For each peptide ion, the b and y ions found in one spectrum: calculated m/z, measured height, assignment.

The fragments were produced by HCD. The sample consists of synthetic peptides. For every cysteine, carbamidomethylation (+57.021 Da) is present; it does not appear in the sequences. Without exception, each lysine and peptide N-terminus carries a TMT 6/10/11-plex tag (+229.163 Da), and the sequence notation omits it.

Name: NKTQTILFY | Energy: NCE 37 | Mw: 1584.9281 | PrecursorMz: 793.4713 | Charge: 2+
182.081 (0.02) y1
329.150 (0.05) y2
344.213 (0.02) b1
465.792 (0.27) b4²⁺
516.316 (1.00) b5²⁺
572.858 (0.72) b6²⁺
629.400 (0.40) b7²⁺
701.471 (0.02) b2
702.934 (0.05) b8²⁺
802.519 (0.02) b3
930.577 (0.04) b4
1031.625 (0.08) b5
1144.709 (0.05) b6
1257.793 (0.02) b7
END

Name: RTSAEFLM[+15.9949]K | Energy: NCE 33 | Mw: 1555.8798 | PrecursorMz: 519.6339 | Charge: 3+
318.701 (0.17) y3²⁺
376.276 (0.67) y1
387.719 (1.00) b5²⁺
461.253 (0.67) b6²⁺
517.795 (1.00) b7²⁺
523.311 (0.67) y2
636.395 (0.17) y3
774.431 (0.17) b5
921.499 (0.17) b6
END

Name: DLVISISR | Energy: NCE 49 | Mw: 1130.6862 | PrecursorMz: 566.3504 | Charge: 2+
175.119 (0.84) y1
262.151 (0.12) y2
345.197 (1.00) b1
375.235 (0.07) y3
458.281 (0.76) b2
462.267 (0.06) y4
575.351 (0.08) y5
670.434 (0.17) b4
674.420 (0.03) y6
757.466 (0.07) b5
787.504 (0.11) y7
957.582 (0.02) b7
END

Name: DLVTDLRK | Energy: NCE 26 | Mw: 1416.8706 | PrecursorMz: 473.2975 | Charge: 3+
323.234 (1.00) y3²⁺
376.276 (0.02) y1
458.281 (0.01) b2
537.348 (0.02) y7²⁺
557.350 (0.02) b3
773.424 (0.43) b5
END

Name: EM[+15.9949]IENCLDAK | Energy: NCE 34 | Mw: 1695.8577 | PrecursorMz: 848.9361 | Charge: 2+
359.213 (0.32) b1
376.276 (0.23) y1
447.313 (1.00) y2
506.248 (0.10) b2
562.340 (0.13) y3
619.332 (0.03) b3
675.424 (0.06) y4
748.375 (0.06) b4
835.455 (0.06) y5
949.497 (0.10) y6
1078.540 (0.06) y7
1250.559 (0.03) b8
END

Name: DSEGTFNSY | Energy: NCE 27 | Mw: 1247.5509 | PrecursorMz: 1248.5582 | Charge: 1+
345.197 (0.34) b1
432.229 (0.19) b2
530.225 (0.01) y4
561.272 (0.65) b3
618.293 (0.29) b4
688.294 (0.01) y6
719.341 (0.73) b5
817.336 (0.01) y7
866.409 (0.72) b6
904.368 (0.06) y8
980.452 (1.00) b7
1067.484 (0.65) b8
END

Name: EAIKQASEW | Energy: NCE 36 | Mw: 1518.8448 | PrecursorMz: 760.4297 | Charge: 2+
205.097 (0.10) y1
334.140 (0.02) y2
359.213 (0.64) b1
430.250 (0.81) b2
450.800 (0.47) b4²⁺
514.829 (0.87) b5²⁺
543.334 (0.70) b3
550.347 (0.76) b6²⁺
593.863 (0.82) b7²⁺
658.385 (1.00) b8²⁺
900.592 (0.10) b4
977.525 (0.39) y6
1028.651 (0.13) b5
1090.609 (0.16) y7
1099.688 (0.06) b6
1161.646 (0.42) y8
END

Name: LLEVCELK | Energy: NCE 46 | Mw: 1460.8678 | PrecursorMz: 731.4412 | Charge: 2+
343.254 (1.00) b1
376.276 (0.45) y1
456.338 (0.50) b2
489.360 (0.23) y2
585.381 (0.83) b3
618.402 (0.09) y3
684.449 (0.18) b4
778.433 (0.13) y4
844.480 (0.12) b5
877.501 (0.07) y5
973.523 (0.07) b6
1006.544 (0.03) y6
1119.628 (0.02) y7
END

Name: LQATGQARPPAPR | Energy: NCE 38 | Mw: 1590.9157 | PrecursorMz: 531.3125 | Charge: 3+
175.119 (0.25) y1
220.634 (0.01) y4²⁺
269.161 (0.20) y5²⁺
272.172 (0.07) y2
343.209 (0.03) y3
343.254 (0.17) b1
347.211 (0.02) y6²⁺
382.730 (0.03) y7²⁺
440.262 (0.15) y4
446.759 (0.02) y8²⁺
471.313 (0.22) b2
475.270 (0.03) y9²⁺
525.794 (0.04) y10²⁺
528.312 (0.62) b8²⁺
537.314 (1.00) y5
542.350 (0.23) b3
561.312 (0.13) y11²⁺
576.838 (0.03) b9²⁺
625.342 (0.34) y12²⁺
643.398 (0.18) b4
660.883 (0.50) b11²⁺
700.419 (0.13) b5
709.409 (0.15) b12²⁺
828.478 (0.11) b6
899.515 (0.05) b7
END